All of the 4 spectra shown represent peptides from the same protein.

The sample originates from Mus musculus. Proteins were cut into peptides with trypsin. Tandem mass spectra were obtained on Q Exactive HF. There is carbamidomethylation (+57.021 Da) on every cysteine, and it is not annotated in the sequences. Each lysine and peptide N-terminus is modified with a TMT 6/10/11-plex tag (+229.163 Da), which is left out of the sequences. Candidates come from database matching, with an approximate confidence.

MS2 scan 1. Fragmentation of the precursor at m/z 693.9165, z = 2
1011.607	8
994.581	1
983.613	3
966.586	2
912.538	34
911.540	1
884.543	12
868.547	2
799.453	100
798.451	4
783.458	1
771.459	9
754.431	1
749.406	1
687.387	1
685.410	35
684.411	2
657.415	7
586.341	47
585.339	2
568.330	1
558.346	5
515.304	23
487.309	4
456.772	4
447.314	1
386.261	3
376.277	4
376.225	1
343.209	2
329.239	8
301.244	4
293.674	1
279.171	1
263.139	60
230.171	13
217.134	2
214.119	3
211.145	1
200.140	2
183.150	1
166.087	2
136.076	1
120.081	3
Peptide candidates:
* VGEAVNLVIPF, firm, 99%
Ion assignments:
  120.081 imm(F)
  166.087 y1
  183.150 internal-IP-CO
  211.145 internal-IP
  214.119 internal-VN
  230.171 intact tag
  263.139 y2
  301.244 a1
  329.239 b1
  376.225 y3
  386.261 b2
  487.309 a3
  515.304 b3
  558.346 a4
  568.330 b4-H2O
  586.341 b4
  657.415 a5
  685.410 b5
  771.459 a6
  799.453 b6
  884.543 a7
  912.538 b7
  983.613 a8
  994.581 b8-NH3
  1011.607 b8

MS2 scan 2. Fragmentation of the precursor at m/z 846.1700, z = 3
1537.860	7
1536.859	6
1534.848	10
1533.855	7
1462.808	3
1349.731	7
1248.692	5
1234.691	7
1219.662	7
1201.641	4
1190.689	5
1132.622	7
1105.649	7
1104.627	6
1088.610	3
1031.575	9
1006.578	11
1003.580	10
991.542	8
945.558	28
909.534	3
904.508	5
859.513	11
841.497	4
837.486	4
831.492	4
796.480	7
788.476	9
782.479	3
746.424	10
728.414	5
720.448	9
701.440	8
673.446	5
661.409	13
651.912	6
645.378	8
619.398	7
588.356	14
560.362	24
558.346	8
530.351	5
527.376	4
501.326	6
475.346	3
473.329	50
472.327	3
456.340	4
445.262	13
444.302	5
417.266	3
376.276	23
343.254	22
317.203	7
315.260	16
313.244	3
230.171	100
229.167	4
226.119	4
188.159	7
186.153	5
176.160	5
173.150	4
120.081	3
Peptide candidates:
* SQLSTLFVEKPQTGSVK, firm, 99%
Ion assignments:
  120.081 imm(F)
  230.171 intact tag
  317.203 b1
  376.276 y1
  417.266 a2
  445.262 b2
  475.346 y2
  530.351 a3
  558.346 b3
  619.398 y4
  645.378 b4
  651.912 y8++
  720.448 y5
  728.414 b5-H2O
  746.424 b5
  796.480 b10++
  841.497 b6-H2O
  859.513 b6
  945.558 y7
  1006.578 b7
  1031.575 b15++
  1105.649 b8
  1234.691 b9

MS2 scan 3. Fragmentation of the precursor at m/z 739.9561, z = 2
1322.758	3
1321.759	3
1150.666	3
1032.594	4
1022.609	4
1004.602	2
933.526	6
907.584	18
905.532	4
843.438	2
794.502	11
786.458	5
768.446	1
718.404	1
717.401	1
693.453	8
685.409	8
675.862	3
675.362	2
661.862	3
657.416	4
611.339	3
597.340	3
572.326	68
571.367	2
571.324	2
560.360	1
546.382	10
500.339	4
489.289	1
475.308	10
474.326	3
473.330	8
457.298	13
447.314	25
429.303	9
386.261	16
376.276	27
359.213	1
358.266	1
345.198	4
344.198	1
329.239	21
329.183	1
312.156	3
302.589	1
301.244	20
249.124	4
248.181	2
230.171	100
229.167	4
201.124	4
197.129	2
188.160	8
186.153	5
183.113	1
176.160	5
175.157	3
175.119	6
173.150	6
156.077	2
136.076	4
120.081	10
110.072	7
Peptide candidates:
* VGAN(deam)ITFVAK, firm, 99%
Ion assignments:
  120.081 imm(F)
  230.171 intact tag
  249.124 internal-TF
  301.244 a1
  329.239 b1
  358.266 a2
  376.276 y1
  386.261 b2
  429.303 a3
  447.314 y2
  457.298 b3
  546.382 y3
  572.326 b4
  657.416 a5
  685.409 b5
  693.453 y4
  768.446 b6-H2O
  786.458 b6
  794.502 y5
  905.532 a7
  907.584 y6
  933.526 b7
  1004.602 y7-H2O
  1022.609 y7
  1032.594 b8
  1150.666 y9

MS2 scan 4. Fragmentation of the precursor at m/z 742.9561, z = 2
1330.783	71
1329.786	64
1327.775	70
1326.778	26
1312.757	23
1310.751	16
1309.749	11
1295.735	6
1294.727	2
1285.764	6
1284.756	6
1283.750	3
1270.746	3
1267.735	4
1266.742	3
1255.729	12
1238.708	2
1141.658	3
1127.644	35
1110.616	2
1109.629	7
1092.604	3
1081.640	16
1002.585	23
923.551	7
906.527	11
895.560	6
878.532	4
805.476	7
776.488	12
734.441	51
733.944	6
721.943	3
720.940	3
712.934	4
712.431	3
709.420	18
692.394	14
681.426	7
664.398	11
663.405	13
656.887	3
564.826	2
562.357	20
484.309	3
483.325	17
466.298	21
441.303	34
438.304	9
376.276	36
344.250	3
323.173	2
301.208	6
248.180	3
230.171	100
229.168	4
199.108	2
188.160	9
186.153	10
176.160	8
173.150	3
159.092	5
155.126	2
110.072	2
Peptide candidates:
* PRPELTWK, firm, 99%
Ion assignments:
  159.092 imm(W)
  230.171 intact tag
  376.276 y1
  466.298 b2-NH3
  483.325 b2
  562.357 y2
  663.405 y3
  681.426 a4
  692.394 b4-NH3
  709.420 b4
  733.944 p-H2O++
  734.441 p-NH3++
  776.488 y4
  805.476 b5-NH3
  895.560 a6
  906.527 b6-NH3
  923.551 b6
  1002.585 y6
  1081.640 a7
  1092.604 b7-NH3
  1109.629 b7
  1141.658 y7-NH3

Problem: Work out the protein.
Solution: Myosin-binding protein C, slow-type (Mybpc1, A0A571BEN1).

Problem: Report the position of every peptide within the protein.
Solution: SQLSTLFVEKPQTGSVK (41-57), VGANITFVAK (58-67), VGEAVNLVIPF (822-832), PRPELTWK (836-843).

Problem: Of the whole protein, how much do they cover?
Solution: Sequence coverage is 4% (46 of 1139 residues).